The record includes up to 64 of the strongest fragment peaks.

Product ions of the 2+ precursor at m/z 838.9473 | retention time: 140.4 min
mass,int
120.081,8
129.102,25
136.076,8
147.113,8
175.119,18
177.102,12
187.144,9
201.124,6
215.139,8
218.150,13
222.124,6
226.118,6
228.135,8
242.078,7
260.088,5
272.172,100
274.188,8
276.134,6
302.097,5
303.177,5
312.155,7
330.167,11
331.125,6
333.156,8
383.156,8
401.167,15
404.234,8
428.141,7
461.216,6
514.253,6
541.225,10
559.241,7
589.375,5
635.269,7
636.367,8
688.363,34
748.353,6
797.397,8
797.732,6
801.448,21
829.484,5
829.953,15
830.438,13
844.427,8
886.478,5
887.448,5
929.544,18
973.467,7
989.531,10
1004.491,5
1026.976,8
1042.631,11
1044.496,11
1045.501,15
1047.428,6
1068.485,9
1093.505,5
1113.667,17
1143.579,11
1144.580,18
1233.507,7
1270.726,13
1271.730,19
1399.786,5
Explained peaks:
175.12 → y1 +R
274.19 → y2 +V
688.36 → y6
801.45 → y7 +L
929.54 → y8 +K
1042.63 → y9 +L
1113.67 → y10 +A
302.10 → b3 +EGD
635.27 → b6 +YVA
748.35 → b7 +L
989.53 → b9 +KL
830.44 → p-NH3²⁺
312.16 → internal TEV-H2O
330.17 → internal TEV
514.25 → internal PSTEV
136.08 → Imm-Y
ID: EGDYVALKLPSTEVR, probability 95%; alternatively EGDVYALKLPSTEVR, probability 5%
PTMs: none; Calculated monoisotopic mass: 1675.8781 Da; Precursor error: +1.2 ppm; Explained intensity: 28%; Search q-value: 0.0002; Residues whose order the peaks leave open: E1-D3, Y4-V5, P10-E13

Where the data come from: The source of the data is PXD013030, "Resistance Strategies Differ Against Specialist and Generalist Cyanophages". Experimental condition: organism: Synechococcus; treatment: cyanophage infection. The digestion used trypsin. Acquisition: HCD on Q Exactive.